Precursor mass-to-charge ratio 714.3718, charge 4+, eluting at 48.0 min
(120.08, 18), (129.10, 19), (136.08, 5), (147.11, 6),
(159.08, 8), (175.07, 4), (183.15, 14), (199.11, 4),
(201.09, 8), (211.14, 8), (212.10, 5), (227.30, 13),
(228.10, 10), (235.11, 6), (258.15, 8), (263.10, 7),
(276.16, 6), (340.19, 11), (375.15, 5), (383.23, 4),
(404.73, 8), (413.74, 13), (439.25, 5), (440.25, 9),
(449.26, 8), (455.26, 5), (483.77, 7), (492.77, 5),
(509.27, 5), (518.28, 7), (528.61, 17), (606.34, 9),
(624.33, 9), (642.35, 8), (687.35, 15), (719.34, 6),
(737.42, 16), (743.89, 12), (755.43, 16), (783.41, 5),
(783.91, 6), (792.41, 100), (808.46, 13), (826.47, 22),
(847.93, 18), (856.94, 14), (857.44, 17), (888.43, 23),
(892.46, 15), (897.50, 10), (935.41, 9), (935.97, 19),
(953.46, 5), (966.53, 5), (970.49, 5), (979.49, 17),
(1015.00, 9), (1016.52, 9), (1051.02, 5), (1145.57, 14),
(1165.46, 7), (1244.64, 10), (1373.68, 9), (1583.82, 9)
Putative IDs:
* ESVKPTIAASSAEPIEVEKPKEEEEK [confident]
Modifications: none
Calculated mass: 2853.4495 Da
Precursor error: +3.0 ppm
Explained intensity: 83%
Backbone bonds with an ion: 16 of 25
Protein match: Protein BOBBER 1 (BOB1, Q9LV09)
Residues: 103-128
Taxon: Arabidopsis thaliana
Residues the ladder does not order: E1-T6, P20-E24
Assignments: 792.41 y13++; 888.43 y7; 826.47 b8; 129.10 y1-H2O; 935.97 y16++; 847.93 y14-H2O++; 528.61 y13+++; 857.44 y14++ isotope; 979.49 y17++; 737.42 b7-H2O; 755.43 b7; 892.46 y15++; 687.35 y11++; 1145.57 y9; 856.94 y14++; 183.15 PI-CO internal; 808.46 b8-H2O; 413.74 b8++; 743.89 y12++; 340.19 EPI internal; 1244.64 y10; 897.50 b9; 1583.82 y13; 1373.68 y11; 1015.00 y18++; 1016.52 y8; 624.33 b6-H2O; 440.25 b9-H2O++; 201.09 AE internal; 211.14 PI internal; 258.15 y2-H2O; 642.35 b6; 404.73 b8-H2O++; 449.26 b9++; 159.08 AS internal; 483.77 b10-H2O++; 147.11 y1; 276.16 y2; 783.91 y13-NH3++; 439.25 PIEV internal; 970.49 y17-H2O++; 783.41 y13-H2O++; 966.53 b10-H2O; 492.77 b10++; 375.15 SSAE internal; 175.07 SS internal; 199.11 PT internal; 383.23 PTIA internal

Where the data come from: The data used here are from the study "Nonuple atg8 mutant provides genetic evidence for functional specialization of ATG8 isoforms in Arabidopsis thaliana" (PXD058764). Origin (species): Arabidopsis thaliana. Conditions of this sample: strain: Col-0; material: seedlings, 7-day-old; extract: streptavidin pull-down of biotinylated proteins, on-bead trypsin digest. Protease used: trypsin. Recorded with HCD fragmentation (instrument: Orbitrap Exploris 480).